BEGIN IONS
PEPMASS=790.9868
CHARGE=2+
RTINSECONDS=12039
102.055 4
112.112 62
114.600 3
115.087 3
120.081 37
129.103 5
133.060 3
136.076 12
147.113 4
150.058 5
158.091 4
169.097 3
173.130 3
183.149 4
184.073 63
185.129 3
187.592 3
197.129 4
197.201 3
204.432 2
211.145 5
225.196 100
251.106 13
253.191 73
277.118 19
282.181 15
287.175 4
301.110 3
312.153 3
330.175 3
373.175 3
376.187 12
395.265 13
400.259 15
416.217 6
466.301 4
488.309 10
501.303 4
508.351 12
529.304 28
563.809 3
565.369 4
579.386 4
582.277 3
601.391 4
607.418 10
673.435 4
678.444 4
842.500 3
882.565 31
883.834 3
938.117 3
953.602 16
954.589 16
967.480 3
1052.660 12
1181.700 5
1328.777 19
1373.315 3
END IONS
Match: (+26)-LLFEVAPLALLVEK, 90%
Mods: an acetaldehyde adduct on the N-terminus; Precursor mass error: +0.1 ppm; Bond coverage: 8 of 13; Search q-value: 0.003; Taxon: Chlorella vulgaris; Precursor neutral mass: 1579.959 Da; Order not shown by the fragments: L1-L2, P7-A9, L11-E13
What each peak is: 225.196 [a2], 253.191 [b2], 112.112 [a1], 120.081 [imm F], 882.565 [y8], 529.304 [b4], 1328.777 [y12], 277.118 [int FE], 953.602 [y9], 400.259 [b3], 282.181 [int APL], 395.265 [int PLAL], 508.351 [int PLALL], 376.187 [int FEV], 488.309 [y4], 607.418 [int PLALLV], 211.145 [int PL], 129.103 [y1-H2O], 601.391 [y5], 147.113 [y1], 102.055 [imm E], 501.303 [a4], 183.149 [int PL-CO], 169.097 [int AP], 185.129 [int LA]

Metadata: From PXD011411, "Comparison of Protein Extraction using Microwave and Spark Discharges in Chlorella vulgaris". The origin of the sample is Chlorella vulgaris. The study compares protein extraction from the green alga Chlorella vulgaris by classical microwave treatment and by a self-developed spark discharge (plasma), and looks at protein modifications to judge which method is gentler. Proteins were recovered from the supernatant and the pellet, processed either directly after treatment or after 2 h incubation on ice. Recorded for this sample: material: whole cells; treatment: spark discharge; extract: pellet; time: directly processed. The protease used was trypsin. Fragment spectra were generated by HCD and measured on Q Exactive.